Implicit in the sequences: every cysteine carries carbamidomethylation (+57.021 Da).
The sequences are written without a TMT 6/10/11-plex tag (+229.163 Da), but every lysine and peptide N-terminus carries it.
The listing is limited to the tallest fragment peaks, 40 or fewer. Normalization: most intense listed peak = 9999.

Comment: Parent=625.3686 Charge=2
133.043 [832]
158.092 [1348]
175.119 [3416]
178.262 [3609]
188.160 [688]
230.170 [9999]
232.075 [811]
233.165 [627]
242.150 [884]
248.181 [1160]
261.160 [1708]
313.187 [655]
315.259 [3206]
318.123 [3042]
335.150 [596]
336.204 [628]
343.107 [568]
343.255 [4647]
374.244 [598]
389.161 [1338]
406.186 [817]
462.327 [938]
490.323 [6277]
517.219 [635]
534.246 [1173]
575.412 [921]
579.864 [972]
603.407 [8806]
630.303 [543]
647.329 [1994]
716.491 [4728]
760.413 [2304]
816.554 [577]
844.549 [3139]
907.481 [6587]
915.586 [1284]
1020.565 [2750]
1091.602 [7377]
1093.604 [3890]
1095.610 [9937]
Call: LFIIQACR
Probability: 70%
Other contenders: IFIIQACR - 25%
The I/L forms fit the peaks equally well.
Precursor neutral mass: 1248.723 Da
Explained peaks (top candidate):
y1: 175.119
y2: 335.150
y3: 406.186
y4: 534.246
y5: 647.329
y6: 760.413
y7: 907.481
b1: 343.255
b2: 490.323
b3: 603.407
b4: 716.491
b5: 844.549
b6: 915.586
y1-NH3: 158.092
y2-NH3: 318.123
y3-NH3: 389.161
y4-NH3: 517.219
y5-NH3: 630.303
a1: 315.259
a2: 462.327
a3: 575.412
a5: 816.554
internal AC: 232.075
internal FI-CO: 233.165
internal IQ: 242.150
internal FI: 261.160
internal IQA: 313.187
internal FII: 374.244
immonium C(cam): 133.043
whole tag: 230.170

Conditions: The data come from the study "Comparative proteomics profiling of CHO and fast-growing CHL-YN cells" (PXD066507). Material from Cricetulus griseus was analysed. The study compares the proteomes of antibody-producing Chinese hamster lung (CHL-YN) cells, antibody-producing CHO-K1 cells and Chinese hamster lung tissue. The aim is to find which features of the fast-growing CHL-YN host come from the tissue and which are unique to the cell line. Biological triplicates of each group were TMT10plex-labelled, pooled and fractionated into 24 fractions, so each run holds all groups. Experimental condition: tmt channels: CHO-K1-IgG cells, CHL-YN-IgG cells, lung tissue (triplicates); fraction: 23. Digestion: trypsin. The spectra come from Orbitrap Fusion Lumos, and fragmentation was by HCD.